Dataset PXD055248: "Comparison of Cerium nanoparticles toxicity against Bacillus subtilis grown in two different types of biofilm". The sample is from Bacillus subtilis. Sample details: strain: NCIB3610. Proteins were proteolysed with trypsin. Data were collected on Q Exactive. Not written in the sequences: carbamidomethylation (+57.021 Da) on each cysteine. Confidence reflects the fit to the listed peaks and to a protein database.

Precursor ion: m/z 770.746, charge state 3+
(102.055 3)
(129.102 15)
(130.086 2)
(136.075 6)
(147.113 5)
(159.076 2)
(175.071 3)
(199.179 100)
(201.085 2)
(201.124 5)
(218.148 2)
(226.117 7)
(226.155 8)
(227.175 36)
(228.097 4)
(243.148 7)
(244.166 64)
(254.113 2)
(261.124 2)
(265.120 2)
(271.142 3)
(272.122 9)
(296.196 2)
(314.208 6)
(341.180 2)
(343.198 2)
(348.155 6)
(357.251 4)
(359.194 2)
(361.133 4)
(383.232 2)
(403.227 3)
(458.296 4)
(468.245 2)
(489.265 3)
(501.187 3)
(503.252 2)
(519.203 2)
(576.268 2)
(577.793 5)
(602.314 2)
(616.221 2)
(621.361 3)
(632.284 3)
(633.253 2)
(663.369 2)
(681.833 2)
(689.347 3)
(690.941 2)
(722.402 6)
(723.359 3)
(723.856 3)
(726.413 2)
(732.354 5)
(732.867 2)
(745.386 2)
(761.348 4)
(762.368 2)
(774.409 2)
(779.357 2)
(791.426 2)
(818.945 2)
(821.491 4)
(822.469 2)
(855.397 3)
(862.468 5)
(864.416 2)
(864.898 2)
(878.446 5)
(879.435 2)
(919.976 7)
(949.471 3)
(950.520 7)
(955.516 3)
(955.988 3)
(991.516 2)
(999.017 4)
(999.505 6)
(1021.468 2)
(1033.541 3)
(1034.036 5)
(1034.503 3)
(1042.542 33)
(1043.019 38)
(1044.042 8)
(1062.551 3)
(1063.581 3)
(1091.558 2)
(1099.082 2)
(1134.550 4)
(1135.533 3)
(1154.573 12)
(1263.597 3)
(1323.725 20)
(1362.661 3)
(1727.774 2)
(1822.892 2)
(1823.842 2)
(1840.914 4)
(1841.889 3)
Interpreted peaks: {"147.11": "y1", "244.17": "y2", "357.25": "y3", "458.30": "y4", "621.36": "y5", "722.40": "y6", "950.52": "y8", "1323.73": "y11", "726.41": "y12(2+)", "818.95": "y14(2+)", "862.47": "y15(2+)", "919.98": "y16(2+)", "999.02": "y18(2+)", "1042.54": "y19(2+)", "1099.08": "y20(2+)", "227.18": "b2", "314.21": "b3", "1034.04": "b19(2+)", "129.10": "y1-H2O", "130.09": "y1-NH3", "226.16": "y2-H2O", "1033.54": "y19-H2O(2+)", "296.20": "b3-H2O", "383.23": "b4-H2O", "199.18": "a2", "159.08": "int(SA)", "175.07": "int(SS)", "201.12": "int(IS)", "243.15": "int(NK)", "261.12": "int(PY)", "265.12": "int(TY)", "359.19": "int(ISSA)", "503.25": "int(PYIE)", "102.06": "immonium E", "136.08": "immonium Y"}
Peptide: LISSAN(+0.98)SANKPYIEVTYTIPK [probable]
Mods: deamidation on N6; Bond coverage: 15 of 20; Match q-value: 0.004; Protein: tRNA nuclease WapA (wapA, Q07833); Residues: 469-489; Taxon: Bacillus subtilis; Observed mass: 2309.216 Da